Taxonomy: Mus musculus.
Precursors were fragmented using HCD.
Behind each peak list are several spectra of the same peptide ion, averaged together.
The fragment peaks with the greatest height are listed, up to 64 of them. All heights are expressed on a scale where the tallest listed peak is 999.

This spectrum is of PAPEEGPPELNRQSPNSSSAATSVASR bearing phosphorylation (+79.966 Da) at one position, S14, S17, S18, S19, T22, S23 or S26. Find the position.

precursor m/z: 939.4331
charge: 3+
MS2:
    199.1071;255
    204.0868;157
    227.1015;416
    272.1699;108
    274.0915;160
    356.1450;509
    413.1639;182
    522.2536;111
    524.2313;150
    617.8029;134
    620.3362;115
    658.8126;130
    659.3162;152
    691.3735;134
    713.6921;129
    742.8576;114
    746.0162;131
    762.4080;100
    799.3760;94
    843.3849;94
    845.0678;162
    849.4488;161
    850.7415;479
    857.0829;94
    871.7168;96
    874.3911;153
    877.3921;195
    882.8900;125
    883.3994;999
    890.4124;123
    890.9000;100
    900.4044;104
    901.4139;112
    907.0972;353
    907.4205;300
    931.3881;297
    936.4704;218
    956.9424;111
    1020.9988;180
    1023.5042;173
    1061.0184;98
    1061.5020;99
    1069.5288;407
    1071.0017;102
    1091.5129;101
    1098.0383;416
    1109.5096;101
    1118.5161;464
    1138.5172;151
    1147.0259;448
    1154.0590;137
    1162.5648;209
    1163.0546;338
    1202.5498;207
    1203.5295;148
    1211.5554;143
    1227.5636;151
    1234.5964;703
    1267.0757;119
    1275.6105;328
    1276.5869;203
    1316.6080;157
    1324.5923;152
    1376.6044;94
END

Looking at y13++ at 617.8029, y11+ at 1023.5042 and y13+ at 1234.5964, the match is with S14, not with S17. The signal assigned to y10+ at 936.4704, y11+ at 1023.5042 and y13+ at 1234.5964 is compatible with S14 and not with S18. When tested against y10+ at 936.4704, y11+ at 1023.5042 and y13+ at 1234.5964, the placement at S14 holds and the placement at S19 does not. The modification is on S14: PAPEEGPPELNRQS(ph)PNSSSAATSVASR.

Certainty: 0.99
Matched peaks:
m/z 883.3994: y25+++
m/z 1234.5964: y13+
m/z 356.1450: int. PEE
m/z 1118.5161: y21++
m/z 1147.0259: y22++
m/z 227.1015: int. PE
m/z 1098.0383: y22-H3PO4++
m/z 1069.5288: y21-H3PO4++
m/z 1163.0546: y23-H3PO4++ 13C
m/z 1275.6105: y25-H3PO4++
m/z 199.1071: int. PE-CO
m/z 936.4704: y10+
m/z 1162.5648: y23-H3PO4++
m/z 1202.5498: y23-H2O++
m/z 413.1639: int. PEEG
m/z 1020.9988: y20-H3PO4++
m/z 1023.5042: y11+
m/z 849.4488: y9+
m/z 1324.5923: y25++
m/z 1138.5172: y22-NH3++
m/z 524.2313: b5+
m/z 1211.5554: y23++
m/z 691.3735: y7+
m/z 617.8029: y13++
m/z 1267.0757: y24-H2O++
m/z 620.3362: y6+
m/z 742.8576: b14-H3PO4++
m/z 956.9424: y18++
m/z 900.4044: y17++
m/z 1109.5096: y21-H2O++
m/z 762.4080: y8+
m/z 843.3849: y16++